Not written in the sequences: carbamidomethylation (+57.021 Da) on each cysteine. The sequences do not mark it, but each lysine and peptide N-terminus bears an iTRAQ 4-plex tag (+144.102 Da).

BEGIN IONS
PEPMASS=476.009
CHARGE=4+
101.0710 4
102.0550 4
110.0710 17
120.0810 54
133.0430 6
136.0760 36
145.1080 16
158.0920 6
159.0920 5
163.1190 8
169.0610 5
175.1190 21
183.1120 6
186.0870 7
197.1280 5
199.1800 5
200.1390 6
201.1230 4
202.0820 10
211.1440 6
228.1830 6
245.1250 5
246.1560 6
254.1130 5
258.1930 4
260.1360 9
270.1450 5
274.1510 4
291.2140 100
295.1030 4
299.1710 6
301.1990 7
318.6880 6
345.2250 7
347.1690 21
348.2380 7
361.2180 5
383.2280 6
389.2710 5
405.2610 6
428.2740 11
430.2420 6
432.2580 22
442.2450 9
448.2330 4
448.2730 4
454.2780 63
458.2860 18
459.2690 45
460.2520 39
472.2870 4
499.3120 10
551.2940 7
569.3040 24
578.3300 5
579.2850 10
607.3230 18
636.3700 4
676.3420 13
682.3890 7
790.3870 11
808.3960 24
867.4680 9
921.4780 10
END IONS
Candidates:
- DSIFSNLIGQLDYK [99%]
PTMs: only the fixed ones | Molecular formula: C81[13C]6H137N19[15N]2O26 | Calculated monoisotopic mass: 1900.0186 Da | Intensity explained: 64% | Neutral mass: 1900.007 Da | Residues whose order the peaks leave open: S5-N6, G9-Q10
Marked peaks: immonium Q at 101.0710 | immonium F at 120.0810 | immonium Y at 136.0760 | cleaved tag at 145.1080 | GQ-CO internal at 158.0920 | SI-H2O internal at 183.1120 | GQ internal at 186.0870 | SI internal at 201.1230 | SN internal at 202.0820 | b1 at 260.1360 | y1 at 291.2140 | IGQ internal at 299.1710 | b2 at 347.1690 | a3 at 432.2580 | b3-H2O at 442.2450 | y2 at 454.2780 | b3 at 460.2520 | y3-H2O at 551.2940 | y3 at 569.3040 | b4 at 607.3230 | b5-H2O at 676.3420 | y4 at 682.3890 | b6-H2O at 790.3870 | b6 at 808.3960 | y6 at 867.4680 | b7 at 921.4780

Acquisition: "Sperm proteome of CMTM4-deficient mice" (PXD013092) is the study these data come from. Sampled organism(s): Mus musculus. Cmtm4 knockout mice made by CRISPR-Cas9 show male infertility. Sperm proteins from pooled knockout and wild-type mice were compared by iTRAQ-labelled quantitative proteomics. Sample conditions: material: sperm; itraq mix: Cmtm4 knockout and wild type. The protease used was trypsin. MS/MS acquired on Q Exactive.